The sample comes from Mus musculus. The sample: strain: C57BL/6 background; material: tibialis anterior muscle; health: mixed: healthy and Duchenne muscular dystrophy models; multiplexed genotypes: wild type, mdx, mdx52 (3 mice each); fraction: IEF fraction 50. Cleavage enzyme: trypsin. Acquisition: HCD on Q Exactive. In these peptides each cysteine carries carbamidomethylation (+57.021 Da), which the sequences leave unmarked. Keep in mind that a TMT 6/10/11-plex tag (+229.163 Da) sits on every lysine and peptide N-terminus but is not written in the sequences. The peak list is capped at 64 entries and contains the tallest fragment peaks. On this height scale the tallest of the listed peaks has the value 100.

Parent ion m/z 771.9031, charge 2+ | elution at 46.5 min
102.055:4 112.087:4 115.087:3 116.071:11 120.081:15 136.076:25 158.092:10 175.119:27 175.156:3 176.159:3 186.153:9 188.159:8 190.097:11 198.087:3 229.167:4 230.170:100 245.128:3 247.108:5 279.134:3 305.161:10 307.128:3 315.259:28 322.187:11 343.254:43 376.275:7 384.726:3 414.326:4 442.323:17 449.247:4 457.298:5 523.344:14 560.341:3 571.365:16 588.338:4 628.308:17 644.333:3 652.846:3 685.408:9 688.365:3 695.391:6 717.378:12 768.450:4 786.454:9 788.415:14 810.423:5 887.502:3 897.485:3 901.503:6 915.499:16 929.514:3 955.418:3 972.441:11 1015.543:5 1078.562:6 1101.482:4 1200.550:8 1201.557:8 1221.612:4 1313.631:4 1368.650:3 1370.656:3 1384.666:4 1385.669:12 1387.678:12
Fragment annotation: y(1) +R = 175.119 | y(2) +F = 322.187 | y(4) +YE(me) = 628.308 | y(7) +NTE = 972.441 | y(8) +E = 1101.482 | y(9) +V = 1200.550 | b(1) +L = 343.254 | b(2) +V = 442.323 | b(3) +E = 571.365 | b(4) +N = 685.408 | b(5) +T = 786.454 | b(6) +E = 915.499 | b(7) +Y = 1078.562 | b(8) +E(me) = 1221.612 | y(1)-NH3 = 158.092 | y(2)-NH3 = 305.161 | y(7)-NH3 = 955.418 | b(5)-H2O = 768.450 | b(6)-H2O = 897.485 | a(1) = 315.259 | a(2) = 414.326 | a(6) = 887.502 | int. YE(me)-CO = 279.134 | int. YE(me) = 307.128 | Imm-E = 102.055 | Imm-R-NH3 = 112.087 | Imm-F = 120.081 | Imm-Y = 136.076 | tag ion = 230.170 | y(9) isotope = 1201.557
Candidate: LVENTEYE(me)FR
Reliability: high
Chemical formula: C67[13C]4H108N15[15N]O22; Monoisotopic mass: 1541.7929 Da; Intensity explained: 69%; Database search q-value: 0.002; From protein: Titin (Ttn, A2ASS6); Position in protein: 30397-30406; Organism: Mus musculus; Order not shown by the fragments: none